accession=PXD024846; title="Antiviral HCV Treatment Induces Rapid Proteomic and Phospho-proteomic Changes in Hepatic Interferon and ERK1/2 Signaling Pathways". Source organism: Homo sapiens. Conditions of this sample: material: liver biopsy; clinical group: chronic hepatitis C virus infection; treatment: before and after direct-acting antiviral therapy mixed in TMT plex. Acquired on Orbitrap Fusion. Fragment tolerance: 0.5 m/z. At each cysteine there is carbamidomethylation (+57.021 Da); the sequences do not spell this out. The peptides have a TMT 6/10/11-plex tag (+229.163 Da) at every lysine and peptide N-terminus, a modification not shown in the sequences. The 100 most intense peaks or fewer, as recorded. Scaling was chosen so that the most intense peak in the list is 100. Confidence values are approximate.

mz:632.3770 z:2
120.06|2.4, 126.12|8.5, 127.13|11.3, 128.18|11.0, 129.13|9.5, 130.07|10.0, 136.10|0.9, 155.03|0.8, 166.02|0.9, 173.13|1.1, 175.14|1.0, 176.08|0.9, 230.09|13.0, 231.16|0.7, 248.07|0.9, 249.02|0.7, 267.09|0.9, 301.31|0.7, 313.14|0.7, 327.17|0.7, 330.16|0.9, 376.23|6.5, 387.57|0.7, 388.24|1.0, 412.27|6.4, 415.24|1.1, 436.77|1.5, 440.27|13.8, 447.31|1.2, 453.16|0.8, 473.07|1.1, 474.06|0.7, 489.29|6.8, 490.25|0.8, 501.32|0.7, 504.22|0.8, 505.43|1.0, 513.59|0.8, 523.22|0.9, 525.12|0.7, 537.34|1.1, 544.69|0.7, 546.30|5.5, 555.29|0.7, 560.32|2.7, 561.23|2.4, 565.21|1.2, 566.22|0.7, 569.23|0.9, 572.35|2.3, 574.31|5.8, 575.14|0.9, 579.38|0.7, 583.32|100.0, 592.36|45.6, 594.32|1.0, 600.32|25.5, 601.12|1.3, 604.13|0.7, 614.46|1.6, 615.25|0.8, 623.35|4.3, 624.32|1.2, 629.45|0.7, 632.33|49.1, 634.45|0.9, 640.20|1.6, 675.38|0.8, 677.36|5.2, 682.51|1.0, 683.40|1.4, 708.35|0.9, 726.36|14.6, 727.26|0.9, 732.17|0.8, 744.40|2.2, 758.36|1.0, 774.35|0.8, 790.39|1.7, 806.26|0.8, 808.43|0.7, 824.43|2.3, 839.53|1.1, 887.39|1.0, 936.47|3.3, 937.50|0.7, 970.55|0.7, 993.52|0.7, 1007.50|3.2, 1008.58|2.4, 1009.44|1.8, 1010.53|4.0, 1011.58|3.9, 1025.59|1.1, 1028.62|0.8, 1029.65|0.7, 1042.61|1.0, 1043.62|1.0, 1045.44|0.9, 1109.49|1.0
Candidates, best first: {"PLPGT(ph)LK": "good"}
Mods: phosphorylation on T5
Calculated mass: 1262.7405 Da
Backbone bonds with an ion: 3 of 6
Measured neutral mass: 1262.739 Da
Order not shown by the fragments: P1-L2, P3-T5
Interpreted peaks:
y1	376.23
y2	489.29
y5	824.43
b2	440.27
y3-H3PO4	572.35
y5-H3PO4	726.36
b5-H3PO4	677.36
a2	412.27
precursor-H3PO4^2+	583.32
precursor-H2O^2+	623.35
y2 isotope	490.25
y5-H3PO4 isotope	727.26